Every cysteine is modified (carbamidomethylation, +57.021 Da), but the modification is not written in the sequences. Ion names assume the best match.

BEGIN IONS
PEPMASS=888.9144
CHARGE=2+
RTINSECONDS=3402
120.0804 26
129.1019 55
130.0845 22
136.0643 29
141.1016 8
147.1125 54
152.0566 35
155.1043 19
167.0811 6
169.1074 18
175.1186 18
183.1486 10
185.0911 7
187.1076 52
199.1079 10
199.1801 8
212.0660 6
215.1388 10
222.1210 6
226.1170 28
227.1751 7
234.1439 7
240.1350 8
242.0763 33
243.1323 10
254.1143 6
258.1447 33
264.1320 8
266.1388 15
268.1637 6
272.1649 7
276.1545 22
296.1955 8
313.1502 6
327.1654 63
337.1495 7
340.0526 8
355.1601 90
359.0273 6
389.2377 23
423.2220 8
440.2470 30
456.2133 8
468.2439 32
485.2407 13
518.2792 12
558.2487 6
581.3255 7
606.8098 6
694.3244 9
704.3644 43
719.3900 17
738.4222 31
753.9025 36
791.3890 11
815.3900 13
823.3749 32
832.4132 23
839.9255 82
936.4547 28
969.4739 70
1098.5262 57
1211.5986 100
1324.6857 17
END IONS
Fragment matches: 1211.60 y_9; 355.16 b_4-H3PO4; 839.93 p-H3PO4++; 969.47 y_7; 1098.53 y_8; 129.10 y_1-H2O; 147.11 y_1; 704.36 y_5; 753.90 y_12-H3PO4++; 258.14 y_2-H2O; 242.08 b_3-H3PO4; 468.24 b_5-H3PO4; 389.24 y_3; 832.41 y_6; 130.08 y_1-NH3; 276.15 y_2; 1324.69 y_10; 719.39 y_11++; 815.39 y_6-NH3; 485.24 y_7++; 518.28 y_4; 243.13 int. LE; 215.14 int. LE-CO; 340.05 b_3; 199.18 int. LI-CO; 581.33 b_6-H3PO4; 227.18 int. LI
Leading candidate: GDS(ph)LILEHQWELEK
Probability: 0.99
Theoretical neutral mass: 1775.8131 Da
Mass error: +0.6 ppm
Backbone bonds with an ion: 11 of 13
From protein: Kinesin-like protein KIF1B (KIF1B, O60333)
Protein positions: 1485-1498
Neutral mass: 1775.814 Da
Residues the ladder does not order: G1-S3

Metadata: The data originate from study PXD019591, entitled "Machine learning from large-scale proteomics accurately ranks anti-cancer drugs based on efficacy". Taxon: Homo sapiens. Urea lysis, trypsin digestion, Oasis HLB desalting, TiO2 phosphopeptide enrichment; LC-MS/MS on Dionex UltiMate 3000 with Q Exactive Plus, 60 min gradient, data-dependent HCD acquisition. Conditions of this sample: material: cancer cell line. The peptides come from proteins digested with trypsin. Spectrometer: Q Exactive Plus.